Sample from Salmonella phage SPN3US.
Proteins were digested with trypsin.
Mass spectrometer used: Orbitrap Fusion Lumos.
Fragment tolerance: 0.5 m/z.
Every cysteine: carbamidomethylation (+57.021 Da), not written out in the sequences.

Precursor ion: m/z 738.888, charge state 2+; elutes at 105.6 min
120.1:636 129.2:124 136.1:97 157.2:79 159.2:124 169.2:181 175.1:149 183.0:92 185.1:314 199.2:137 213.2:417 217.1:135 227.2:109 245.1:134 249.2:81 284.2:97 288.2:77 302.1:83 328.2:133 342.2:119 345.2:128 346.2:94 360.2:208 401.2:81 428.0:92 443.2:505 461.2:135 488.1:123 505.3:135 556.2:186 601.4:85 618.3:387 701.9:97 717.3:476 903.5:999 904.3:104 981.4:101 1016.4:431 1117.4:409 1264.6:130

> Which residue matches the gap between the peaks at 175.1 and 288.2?
Observed difference: 113.1. Matching residue: leucine or isoleucine (L/I). Residue mass: 113.1.

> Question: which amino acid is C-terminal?
R = arginine.

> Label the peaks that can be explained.
175.1: y1; 288.2: y2; 345.2: y3; 505.3: y4; 618.3: y5; 717.3: y6; 903.5: y7; 1016.4: y8; 1117.4: y9; 1264.6: y10; 213.2: b2; 360.2: b3; 461.2: b4; 157.2: y1-H2O; 328.2: y3-NH3; 601.4: y5-NH3; 342.2: b3-H2O; 443.2: b4-H2O; 556.2: b5-H2O; 185.1: a2; 120.1: imm. F; 159.2: imm. W; 904.3: y7 iso1

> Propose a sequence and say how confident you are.
DPFTLWVLCGLR (confident)

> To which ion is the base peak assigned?
It is y7 at m/z 903.5: the last 7 residues (WVLCGLR), charge 1+.